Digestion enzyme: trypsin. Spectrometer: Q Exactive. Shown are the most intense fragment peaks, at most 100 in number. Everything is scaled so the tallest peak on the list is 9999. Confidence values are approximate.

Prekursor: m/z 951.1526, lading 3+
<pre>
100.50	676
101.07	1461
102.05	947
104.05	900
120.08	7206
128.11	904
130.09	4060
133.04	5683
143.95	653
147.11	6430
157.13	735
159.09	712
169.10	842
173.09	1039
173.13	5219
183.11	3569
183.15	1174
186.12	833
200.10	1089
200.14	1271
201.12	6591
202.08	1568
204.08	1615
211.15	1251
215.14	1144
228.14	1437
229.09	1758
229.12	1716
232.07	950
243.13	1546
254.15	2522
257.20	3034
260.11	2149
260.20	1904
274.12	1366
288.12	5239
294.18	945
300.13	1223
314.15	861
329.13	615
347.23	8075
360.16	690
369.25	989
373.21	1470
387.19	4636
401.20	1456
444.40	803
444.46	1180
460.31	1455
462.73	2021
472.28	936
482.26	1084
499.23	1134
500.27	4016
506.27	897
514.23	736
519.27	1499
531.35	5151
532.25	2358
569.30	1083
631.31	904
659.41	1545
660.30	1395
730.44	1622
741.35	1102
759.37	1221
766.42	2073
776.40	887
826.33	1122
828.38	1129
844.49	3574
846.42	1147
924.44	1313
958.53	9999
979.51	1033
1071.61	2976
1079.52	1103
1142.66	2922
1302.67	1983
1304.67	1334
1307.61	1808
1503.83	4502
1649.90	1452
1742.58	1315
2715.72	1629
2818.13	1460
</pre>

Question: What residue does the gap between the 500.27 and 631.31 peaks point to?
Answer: A difference of 131.04 is observed; it matches methionine (M), residue mass 131.04.

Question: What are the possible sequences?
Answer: VTADIMQSFSNIELC(+57.02)AINNAQALSIK
Match probability: 99%
Other possibilities: -

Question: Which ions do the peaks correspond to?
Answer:
Imm-Q 101.07
Imm-E 102.05
Imm-M 104.05
Imm-F 120.08
y1-NH3+ 130.09
Imm-C(cam) 133.04
y1+ 147.11
TA internal 173.09
a2+ 173.13
b2-H2O+ 183.11
AQ internal 200.10
NI-CO internal 200.14
b2+ 201.12
SN internal 202.08
C(+57.02)A-CO internal 204.08
IE-CO internal 215.14
NI internal 228.14
NN internal 229.09
DI internal 229.12
C(+57.02)A internal 232.07
IE internal 243.13
b3-H2O+ 254.15
MQ internal 260.11
y2+ 260.20
LC(+57.02) internal 274.12
TAD internal 288.12
NNA internal 300.13
NAQ internal 314.15
y3+ 347.23
DIM internal 360.16
b4+ 387.19
TADI internal 401.20
y4+ 460.31
a5+ 472.28
b5-H2O+ 482.26
b5+ 500.27
y5+ 531.35
b6+ 631.31
y6+ 659.41
y7+ 730.44
b7-H2O+ 741.35
b7+ 759.37
b8-H2O+ 828.38
y8+ 844.49
b8+ 846.42
y9+ 958.53
y10+ 1071.61
y11+ 1142.66
y12+ 1302.67
b12+ 1307.61